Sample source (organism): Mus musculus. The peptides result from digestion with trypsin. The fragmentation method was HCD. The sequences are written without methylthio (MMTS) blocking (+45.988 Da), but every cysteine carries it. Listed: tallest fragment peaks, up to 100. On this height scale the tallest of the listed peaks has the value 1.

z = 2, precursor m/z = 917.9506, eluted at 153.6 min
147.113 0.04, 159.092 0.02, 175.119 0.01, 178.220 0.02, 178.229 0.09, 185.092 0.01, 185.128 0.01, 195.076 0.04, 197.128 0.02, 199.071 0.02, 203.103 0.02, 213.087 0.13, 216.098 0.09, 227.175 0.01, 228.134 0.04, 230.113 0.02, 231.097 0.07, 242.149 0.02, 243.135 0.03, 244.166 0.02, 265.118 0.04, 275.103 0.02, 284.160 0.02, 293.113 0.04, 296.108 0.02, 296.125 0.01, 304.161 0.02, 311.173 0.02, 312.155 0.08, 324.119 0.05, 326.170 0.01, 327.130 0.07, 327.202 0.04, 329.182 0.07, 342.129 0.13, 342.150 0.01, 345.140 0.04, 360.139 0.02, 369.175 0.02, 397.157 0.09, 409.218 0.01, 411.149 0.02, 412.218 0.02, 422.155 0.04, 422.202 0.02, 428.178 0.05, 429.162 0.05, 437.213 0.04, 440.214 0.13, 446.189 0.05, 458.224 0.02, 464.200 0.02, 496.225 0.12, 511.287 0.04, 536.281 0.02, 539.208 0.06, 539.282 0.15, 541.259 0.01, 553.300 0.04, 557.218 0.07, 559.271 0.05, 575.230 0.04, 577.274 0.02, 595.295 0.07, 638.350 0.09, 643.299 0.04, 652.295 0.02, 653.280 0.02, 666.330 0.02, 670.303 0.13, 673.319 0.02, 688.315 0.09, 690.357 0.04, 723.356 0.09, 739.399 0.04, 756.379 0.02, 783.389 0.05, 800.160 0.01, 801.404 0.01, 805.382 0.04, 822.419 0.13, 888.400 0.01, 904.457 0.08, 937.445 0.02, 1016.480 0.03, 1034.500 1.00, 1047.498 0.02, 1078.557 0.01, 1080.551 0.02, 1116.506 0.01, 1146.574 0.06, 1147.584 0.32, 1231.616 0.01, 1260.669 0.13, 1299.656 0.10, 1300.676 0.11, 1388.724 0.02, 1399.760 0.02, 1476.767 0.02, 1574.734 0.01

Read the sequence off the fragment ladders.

Precursor record: m/z 917.9506 | charge 2+ | neutral mass 1833.887 Da.

y ladder (C-terminus first), start = water + proton (19.018):
y1 147.113: +128.095 = K
y2 296.108: +148.995 = C(+45.99)
y3 397.157: +101.049 = T
y4 496.225: +99.068 = V
y5 595.295: +99.070 = V
y6 666.330: +71.035 = A
y7 723.356: +57.026 = G
y8 822.419: +99.063 = V
y9 937.445: +115.026 = D
y10 1034.500: +97.055 = P
y11 1147.584: +113.084 = L/I
y12 1260.669: +113.085 = L/I
y13 1388.724: +128.055 = Q
MH+ exceeds the last y ion by 446.17, corresponding to an open gap

b series read N-terminus first; origin at a proton (1.007):
b2 231.097: +230.090 = a gap that could be E + T, or M + V
b3 360.139: +129.042 = E
b5 575.230: +215.091 = a gap that could be N + T, or Q + S
b6 688.315: +113.085 = L/I
b7 801.404: +113.089 = L/I

Joining the ladders at b 360.139 and y 1388.724: 87.04 = S

That gives [230.090]ESQLLPDVGAVVTCK; these steps do not settle the rest. L stands for leucine or isoleucine, which have the same mass.

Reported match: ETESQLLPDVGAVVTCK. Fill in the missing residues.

230.090 = ET (calculated 230.090)
Whole peptide: calculated 1833.885 Da, measured 1833.887.

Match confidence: almost certain
Fragment matches: 1034.50 y10; 1147.58 y11; 539.28 internal PDVGAV; 822.42 y8; 670.30 b6-H2O; 1260.67 y12; 342.13 b3-H2O; 213.09 b2-H2O; 440.21 internal PDVGA; 496.23 y4; 397.16 y3; 723.36 y7; 216.10 internal SQ; 688.32 b6; 312.16 internal PDV; 557.22 b5-H2O; 329.18 internal SQL; 595.30 y5; 327.13 internal ESQ-H2O; 231.10 b2; 446.19 internal TESQ; 783.39 b7-H2O; 429.16 b4-H2O; 345.14 internal ESQ; 575.23 b5; 147.11 y1; 228.13 internal VGA; 327.20 internal VGAV; 1016.48 y10-H2O; 203.10 a2; 458.22 internal ESQL; 666.33 y6; 937.45 y9; 360.14 b3; 242.15 internal QL; 296.11 y2; 369.18 internal PDVG; 311.17 internal SQL-H2O; 1388.72 y13; 801.40 b7; 227.18 internal LL; 326.17 internal LPD